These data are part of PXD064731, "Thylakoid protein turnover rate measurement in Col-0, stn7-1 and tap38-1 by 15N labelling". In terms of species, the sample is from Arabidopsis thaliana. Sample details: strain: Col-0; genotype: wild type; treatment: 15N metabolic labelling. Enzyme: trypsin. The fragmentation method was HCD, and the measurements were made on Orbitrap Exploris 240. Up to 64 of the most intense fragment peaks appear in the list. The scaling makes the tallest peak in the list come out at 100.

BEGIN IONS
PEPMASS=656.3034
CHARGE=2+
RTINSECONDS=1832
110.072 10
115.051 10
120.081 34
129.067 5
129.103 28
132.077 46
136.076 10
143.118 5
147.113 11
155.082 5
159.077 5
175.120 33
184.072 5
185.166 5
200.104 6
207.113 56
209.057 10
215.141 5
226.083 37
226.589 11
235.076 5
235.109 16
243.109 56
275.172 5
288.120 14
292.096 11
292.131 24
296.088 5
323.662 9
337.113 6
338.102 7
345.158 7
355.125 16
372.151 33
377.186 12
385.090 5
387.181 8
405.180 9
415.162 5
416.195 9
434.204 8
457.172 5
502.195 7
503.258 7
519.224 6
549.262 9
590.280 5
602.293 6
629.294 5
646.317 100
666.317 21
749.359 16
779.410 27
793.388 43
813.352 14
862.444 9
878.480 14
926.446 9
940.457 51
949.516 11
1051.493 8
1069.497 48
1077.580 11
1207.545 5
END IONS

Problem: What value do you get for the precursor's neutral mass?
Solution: Neutral mass = 2 × (m/z − 1.00728) = 1310.592 Da.

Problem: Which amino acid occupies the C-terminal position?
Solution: R = arginine.

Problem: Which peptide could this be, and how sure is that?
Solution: NQEFFPGTTDR (0.99)

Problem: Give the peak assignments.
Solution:
mz,ion
120.081,imm. F
155.082,int PG
159.077,int GT
175.120,y1
226.083,b2-NH3
243.109,b2
323.662,y6^2
355.125,b3-NH3
372.151,b3
405.180,int QEF
502.195,b4-NH3
519.224,b4
549.262,y5
590.280,y10-H2O^2
629.294,y6-NH3
646.317,y6
793.388,y7
940.457,y8
1051.493,y9-H2O
1069.497,y9
Probable co-eluting peptide: SFGAAVIYNNQK, 2+, precursor 656.34. Ions: y1 147.113, b2 235.109, y2 275.172, b3 292.131, b5 434.204, y4 503.258, y5 666.317, y6 779.410, y7 878.480, y8 949.516